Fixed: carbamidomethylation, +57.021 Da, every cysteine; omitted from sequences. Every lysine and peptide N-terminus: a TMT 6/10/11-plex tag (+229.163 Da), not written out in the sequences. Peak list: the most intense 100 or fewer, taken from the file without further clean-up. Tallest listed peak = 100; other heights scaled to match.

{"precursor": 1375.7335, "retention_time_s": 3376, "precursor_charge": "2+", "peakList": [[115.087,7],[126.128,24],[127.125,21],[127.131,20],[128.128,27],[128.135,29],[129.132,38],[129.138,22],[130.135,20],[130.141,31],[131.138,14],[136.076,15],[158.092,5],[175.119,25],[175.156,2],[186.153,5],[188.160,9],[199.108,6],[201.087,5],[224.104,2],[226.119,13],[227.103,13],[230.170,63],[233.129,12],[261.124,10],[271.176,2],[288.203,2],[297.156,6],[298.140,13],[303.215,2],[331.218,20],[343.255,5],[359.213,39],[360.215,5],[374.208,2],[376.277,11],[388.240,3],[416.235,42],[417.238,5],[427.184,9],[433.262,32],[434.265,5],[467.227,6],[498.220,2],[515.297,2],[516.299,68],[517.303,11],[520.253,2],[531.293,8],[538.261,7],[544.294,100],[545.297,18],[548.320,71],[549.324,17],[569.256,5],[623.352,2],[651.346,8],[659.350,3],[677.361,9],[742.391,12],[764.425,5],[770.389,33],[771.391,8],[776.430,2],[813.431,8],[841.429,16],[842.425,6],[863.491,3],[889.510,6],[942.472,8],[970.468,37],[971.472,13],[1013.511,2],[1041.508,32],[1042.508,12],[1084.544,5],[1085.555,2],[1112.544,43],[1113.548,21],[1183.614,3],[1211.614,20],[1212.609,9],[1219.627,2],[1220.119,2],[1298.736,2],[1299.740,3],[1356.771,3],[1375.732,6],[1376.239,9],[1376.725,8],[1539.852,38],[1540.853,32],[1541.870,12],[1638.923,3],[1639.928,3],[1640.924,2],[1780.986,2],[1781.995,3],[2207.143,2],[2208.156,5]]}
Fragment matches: 126.128 [reporter], 127.125 [reporter], 127.131 [reporter], 128.128 [reporter], 128.135 [reporter], 129.132 [reporter], 129.138 [reporter], 130.135 [reporter], 130.141 [reporter], 131.138 [reporter], 136.076 [Imm-Y], 158.092 [y1-NH3], 175.119 [y1], 199.108 [int PE-CO], 201.087 [int EA], 226.119 [int QP], 227.103 [int PE], 230.170 [whole tag], 233.129 [int PY-CO], 261.124 [int PY], 271.176 [y2-NH3], 288.203 [y2], 297.156 [int PQA], 298.140 [int PEA], 331.218 [a1], 359.213 [b1], 360.215 [b1+i], 374.208 [int PYL], 388.240 [a2], 416.235 [b2], 417.238 [b2+i], 427.184 [int PEAE], 467.227 [int PSGPQ], 498.220 [int PEAEA], 516.299 [a3], 517.303 [a3+i], 531.293 [y4-NH3], 538.261 [int PSGPQA], 544.294 [b3], 545.297 [b3+i], 548.320 [y4], 549.324 [y4+i], 569.256 [int PEAEAA], 659.350 [y5-H2O], 677.361 [y5], 742.391 [a5], 770.389 [b5], 771.391 [b5+i], 776.430 [y6], 813.431 [a6], 841.429 [b6], 842.425 [b6+i], 889.510 [y7], 942.472 [a7], 970.468 [b7], 971.472 [b7+i], 1013.511 [a8], 1041.508 [b8], 1042.508 [b8+i], 1084.544 [a9], 1085.555 [a9+i], 1112.544 [b9], 1113.548 [b9+i], 1183.614 [a10], 1211.614 [b10], 1212.609 [b10+i], 1375.732 [parent(2+)], 1376.239 [parent(2+)+i], 1539.852 [y14], 1540.853 [y14+i], 1541.870 [y14+2i], 1638.923 [y15], 1639.928 [y15+i], 1640.924 [y15+2i], 1780.986 [y17], 1781.995 [y17+i]
Best match: EGQPEAEAAVPSGPQALLVEPYLR [0.99]
Modifications: only the fixed ones; Precursor mass error: +1.3 ppm; Protein's organism: Mus musculus; Neutral mass: 2749.452 Da

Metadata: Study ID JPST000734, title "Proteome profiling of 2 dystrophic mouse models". The sample originates from Mus musculus. Recorded for this sample: strain: C57BL/6 background; material: tibialis anterior muscle; health: mixed: healthy and Duchenne muscular dystrophy models; multiplexed genotypes: wild type, mdx, mdx52 (3 mice each); fraction: IEF fraction 22. Proteolysis: trypsin. MS/MS on Q Exactive, fragmentation by HCD.